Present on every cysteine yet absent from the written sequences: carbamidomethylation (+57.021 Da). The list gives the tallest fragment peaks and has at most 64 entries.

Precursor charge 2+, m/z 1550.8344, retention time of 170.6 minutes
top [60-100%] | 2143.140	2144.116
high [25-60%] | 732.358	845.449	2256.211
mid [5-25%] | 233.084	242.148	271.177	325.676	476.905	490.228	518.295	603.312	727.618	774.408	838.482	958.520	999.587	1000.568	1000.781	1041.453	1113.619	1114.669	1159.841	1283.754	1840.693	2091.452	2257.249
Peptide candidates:
  AFAEALEIIPYTLAENAGLNPIATVTELR: good
PTMs: none
Calculated mass: 3099.6492 Da
Matched intensity: 61%
Bonds covered: 9 of 28
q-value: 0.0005
Organism: Nematostella vectensis
Assignments:
- y20, 2143.140
- b8, 845.449
- b7, 732.358
- y21, 2256.211
- b6, 603.312
- y9, 999.587
- b9, 958.520
- y10, 1113.619
- y4, 518.295
- int(AGL), 242.148
- y12, 1283.754
- b5, 490.228
- y2-NH3, 271.177

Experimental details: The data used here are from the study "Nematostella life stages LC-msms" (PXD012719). Sample source (organism): Nematostella vectensis. Cleaved with trypsin. Spectra were recorded on Q Exactive using HCD fragmentation.